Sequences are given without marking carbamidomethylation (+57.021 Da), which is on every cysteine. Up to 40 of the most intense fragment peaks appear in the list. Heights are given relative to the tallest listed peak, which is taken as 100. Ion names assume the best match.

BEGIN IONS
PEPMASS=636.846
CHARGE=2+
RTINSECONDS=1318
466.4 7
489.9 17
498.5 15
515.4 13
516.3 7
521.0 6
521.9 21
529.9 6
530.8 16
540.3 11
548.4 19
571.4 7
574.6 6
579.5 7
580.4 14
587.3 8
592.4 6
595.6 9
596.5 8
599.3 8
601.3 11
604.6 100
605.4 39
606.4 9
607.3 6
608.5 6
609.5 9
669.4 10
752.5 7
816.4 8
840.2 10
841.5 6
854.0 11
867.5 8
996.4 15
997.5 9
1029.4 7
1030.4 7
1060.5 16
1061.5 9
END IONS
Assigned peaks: y(4) at 540.3; y(5) at 669.4; y(6) at 816.4; y(7)++ at 466.4; y(8) at 1060.5; y(8)++ at 530.8; y(9)++ at 580.4; b(5) at 604.6; b(5) 13C at 605.4; y(8) 13C at 1061.5
First choice: LVEDM[Oxidation]ENK[Label:2H(4)]IR[Label:13C(6)] 0.99
Modifications: oxidation on M5, a SILAC label on K8 and a heavy SILAC label on R10
Calculated monoisotopic mass: 1271.6789 Da
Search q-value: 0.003
Protein: F-actin-capping protein subunit beta (CAPZB, P47756)
Protein positions: 216-225
Taxon: Homo sapiens
Residues the ladder does not order: N7-R10

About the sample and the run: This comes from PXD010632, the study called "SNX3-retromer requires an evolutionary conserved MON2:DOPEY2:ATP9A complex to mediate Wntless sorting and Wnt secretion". Sample species: Homo sapiens. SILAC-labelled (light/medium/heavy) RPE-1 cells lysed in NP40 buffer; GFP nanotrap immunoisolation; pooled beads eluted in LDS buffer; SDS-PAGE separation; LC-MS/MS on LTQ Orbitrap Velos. The peptides come from proteins digested with trypsin. Which instrument and fragmentation? LTQ Orbitrap Velos and CID. Fragments were measured at unit resolution, so match them within 0.5 m/z.